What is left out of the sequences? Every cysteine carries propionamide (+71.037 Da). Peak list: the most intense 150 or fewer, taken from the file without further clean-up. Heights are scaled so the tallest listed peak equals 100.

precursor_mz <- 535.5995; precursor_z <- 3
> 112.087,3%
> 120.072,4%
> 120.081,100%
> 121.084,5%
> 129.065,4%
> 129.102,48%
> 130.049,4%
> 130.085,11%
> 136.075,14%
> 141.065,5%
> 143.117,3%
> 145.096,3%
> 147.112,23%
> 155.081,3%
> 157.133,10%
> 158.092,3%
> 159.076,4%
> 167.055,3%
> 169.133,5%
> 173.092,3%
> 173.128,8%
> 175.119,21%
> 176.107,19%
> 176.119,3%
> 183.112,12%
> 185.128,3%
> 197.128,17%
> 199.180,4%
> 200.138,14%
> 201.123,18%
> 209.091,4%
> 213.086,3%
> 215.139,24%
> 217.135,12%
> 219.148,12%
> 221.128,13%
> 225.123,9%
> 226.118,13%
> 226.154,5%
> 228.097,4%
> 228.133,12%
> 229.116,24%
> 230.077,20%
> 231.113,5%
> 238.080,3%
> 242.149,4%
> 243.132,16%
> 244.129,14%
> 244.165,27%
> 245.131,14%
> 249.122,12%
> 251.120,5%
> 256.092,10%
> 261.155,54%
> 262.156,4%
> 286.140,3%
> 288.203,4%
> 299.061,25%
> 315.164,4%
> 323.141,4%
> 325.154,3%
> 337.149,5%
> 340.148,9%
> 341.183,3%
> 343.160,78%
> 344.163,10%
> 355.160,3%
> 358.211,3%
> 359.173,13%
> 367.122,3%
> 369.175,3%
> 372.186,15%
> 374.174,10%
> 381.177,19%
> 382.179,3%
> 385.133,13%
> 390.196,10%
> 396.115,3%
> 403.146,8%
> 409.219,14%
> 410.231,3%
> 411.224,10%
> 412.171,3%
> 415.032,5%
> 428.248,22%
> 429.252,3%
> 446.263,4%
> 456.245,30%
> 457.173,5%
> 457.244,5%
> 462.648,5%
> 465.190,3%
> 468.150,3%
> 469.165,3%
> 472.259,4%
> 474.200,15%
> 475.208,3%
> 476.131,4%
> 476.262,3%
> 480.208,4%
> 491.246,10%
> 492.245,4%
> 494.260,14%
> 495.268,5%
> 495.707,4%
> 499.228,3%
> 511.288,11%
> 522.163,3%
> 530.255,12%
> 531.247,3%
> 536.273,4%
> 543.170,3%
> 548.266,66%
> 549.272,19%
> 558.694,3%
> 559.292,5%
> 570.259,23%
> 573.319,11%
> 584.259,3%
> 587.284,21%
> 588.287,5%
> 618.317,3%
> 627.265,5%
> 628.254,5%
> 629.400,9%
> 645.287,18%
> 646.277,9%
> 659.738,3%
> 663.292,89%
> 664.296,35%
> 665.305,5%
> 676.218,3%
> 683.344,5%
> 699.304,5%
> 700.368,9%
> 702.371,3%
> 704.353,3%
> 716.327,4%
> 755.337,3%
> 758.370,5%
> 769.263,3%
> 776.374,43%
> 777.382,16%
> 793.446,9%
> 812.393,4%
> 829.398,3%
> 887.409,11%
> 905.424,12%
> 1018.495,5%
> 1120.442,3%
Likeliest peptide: LDNLMLELDGTENK
Confidence in the match: firm, 99%
Precursor error: +0.2 ppm | Matched intensity: 59% | Source protein: Gamma-enolase (ENO2, P09104) | Position in protein: 90-103 | Order not fixed by the main ion series: L1-D2
Identified fragments: y1-H2O (129.102), y1-NH3 (130.085), int. GT-H2O (141.065), y1 (147.112), int. GT (159.076), int. NL-CO (200.138), a2 (201.123), int. LE-CO (215.139), int. LM-CO (217.135), int. LE-H2O (225.123), int. NL (228.133), b2 (229.116), int. DN (230.077), int. LE (243.132), y2-NH3 (244.129), int. LM (245.131), y2 (261.155), y2 13C (262.156), int. LDG (286.140), a3 (315.164), y6-H2O++ (323.141), b3-H2O (325.154), b3 (343.160), b3 13C (344.163), int. NLM (359.173), y3-H2O (372.186), int. MLE (374.174), y3 (390.196), int. DGTE (403.146), a4 (428.248), a4 13C (429.252), b4 (456.245), b4 13C (457.244), int. NLML (472.259), int. DNLM (474.200), int. DNLM 13C (475.208), y4 (491.246), y4 13C (492.245), y5-H2O (530.255), y5 (548.266), y5 13C (549.272), a5 (559.292), b5-NH3 (570.259), b5 (587.284), b5 13C (588.287), y6-H2O (645.287), y6 (663.292), y6 13C (664.296), y6 13C2 (665.305), b6-NH3 (683.344), b6 (700.368), y7-H2O (758.370), y7 (776.374), y7 13C (777.382), y8-H2O (887.409), y8 (905.424), y9 (1018.495)

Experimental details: The biological material was derived from Homo sapiens. The sample: material: brain tissue, Brodmann area 39; extract: sarkosyl-insoluble fraction; clinical group: corticobasal degeneration. Digestion was done with trypsin. Which instrument and fragmentation? Q Exactive HF and HCD.